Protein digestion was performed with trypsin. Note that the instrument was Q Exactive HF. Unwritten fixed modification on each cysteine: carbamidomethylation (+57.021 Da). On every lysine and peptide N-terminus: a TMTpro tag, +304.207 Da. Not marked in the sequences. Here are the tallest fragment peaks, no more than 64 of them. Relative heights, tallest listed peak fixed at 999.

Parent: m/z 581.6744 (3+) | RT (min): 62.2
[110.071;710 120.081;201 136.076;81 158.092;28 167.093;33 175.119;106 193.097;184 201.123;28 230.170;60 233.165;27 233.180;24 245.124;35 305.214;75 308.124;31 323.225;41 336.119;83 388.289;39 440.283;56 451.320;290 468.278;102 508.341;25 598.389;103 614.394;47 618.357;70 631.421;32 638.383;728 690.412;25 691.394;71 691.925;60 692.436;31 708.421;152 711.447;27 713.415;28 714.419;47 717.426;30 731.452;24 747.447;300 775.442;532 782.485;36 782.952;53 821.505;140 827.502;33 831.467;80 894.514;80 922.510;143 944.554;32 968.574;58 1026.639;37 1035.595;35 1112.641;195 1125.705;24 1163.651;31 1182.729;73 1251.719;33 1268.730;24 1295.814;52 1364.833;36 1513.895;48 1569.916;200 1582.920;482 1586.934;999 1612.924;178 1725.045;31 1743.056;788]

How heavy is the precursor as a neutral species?
From (m/z − 1.00728) × 3 we get 1742.001 Da.

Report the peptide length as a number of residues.
Number of residues: 9.

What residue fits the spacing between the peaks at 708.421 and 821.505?
Observed difference: 113.084. Matching residue: leucine or isoleucine (L/I). Residue mass: 113.084.

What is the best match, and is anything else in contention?
YLGHFLQEK
Conf.: confident, 99%
Not ruled out: n/a

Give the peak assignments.
immonium H = 110.071, immonium F = 120.081, immonium Y = 136.076, whole tag = 305.214, a1 = 440.283, y1 = 451.320, b1 = 468.278, b3 = 638.383, y3-H2O = 690.412, y3-NH3 = 691.394, y3 = 708.421, a4 = 747.447, b4 = 775.442, y4 = 821.505, a5 = 894.514, b5 = 922.510, y5 = 968.574, b6 = 1035.595, b7 = 1163.651

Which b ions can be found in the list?
b1, b3, b4, b5, b6 and b7.

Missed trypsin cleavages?
Missed sites: 0.

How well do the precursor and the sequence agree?
The computed m/z is 581.6744; the error is therefore +0.1 ppm.

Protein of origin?
Autophagy related 2B (Atg2b, F1MAF8), residues 21 to 29.